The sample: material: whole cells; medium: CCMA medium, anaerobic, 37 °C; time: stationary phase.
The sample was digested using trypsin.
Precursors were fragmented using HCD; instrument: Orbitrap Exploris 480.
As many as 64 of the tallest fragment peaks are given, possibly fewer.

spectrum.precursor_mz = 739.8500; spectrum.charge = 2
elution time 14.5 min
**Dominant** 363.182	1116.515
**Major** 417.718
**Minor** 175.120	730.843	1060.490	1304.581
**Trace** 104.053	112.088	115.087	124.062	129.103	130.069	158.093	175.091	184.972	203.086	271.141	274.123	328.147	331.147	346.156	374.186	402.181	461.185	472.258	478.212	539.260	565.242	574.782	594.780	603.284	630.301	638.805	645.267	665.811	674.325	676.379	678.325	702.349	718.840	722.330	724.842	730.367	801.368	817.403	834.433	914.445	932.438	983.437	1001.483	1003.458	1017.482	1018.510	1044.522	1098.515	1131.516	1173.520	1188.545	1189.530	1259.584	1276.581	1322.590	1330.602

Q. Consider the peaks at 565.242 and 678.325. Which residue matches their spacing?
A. The gap equals 113.083 and corresponds to leucine or isoleucine (L/I), which has a residue mass of 113.084.

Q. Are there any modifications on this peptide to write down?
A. Modifications to report: none.

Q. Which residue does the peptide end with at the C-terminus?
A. Arginine (R)

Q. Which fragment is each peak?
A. 104.053 (immonium M); 112.088 (immonium R-NH3); 158.093 (y1-NH3); 175.091 (a2); 175.120 (y1); 203.086 (b2); 271.141 (int(AAGA)); 274.123 (b3); 331.147 (b4); 346.156 (y3-NH3); 363.182 (y3); 374.186 (a5); 402.181 (b5); 417.718 (y7++); 461.185 (y4-NH3); 478.212 (y4); 539.260 (y10++); 565.242 (y5); 574.782 (y11++); 594.780 (y12-NH3++); 603.284 (y12++); 630.301 (y13-NH3++); 638.805 (y13++); 645.267 (b8); 665.811 (y14-NH3++); 674.325 (y14++); 678.325 (y6); 730.843 (parent-H2O++); 801.368 (b9); 817.403 (y7-NH3); 834.433 (y7); 914.445 (b10); 932.438 (y8-NH3); 1001.483 (b11); 1003.458 (y9-NH3); 1060.490 (y10-NH3); 1098.515 (b12-H2O); 1116.515 (b12); 1131.516 (y11-NH3); 1173.520 (b13); 1188.545 (y12-NH3); 1259.584 (y13-NH3); 1276.581 (a14); 1304.581 (b14); 1330.602 (y14-NH3)

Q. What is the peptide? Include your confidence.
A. MAAGAGADRISDGMR
Confidence in the match: 0.99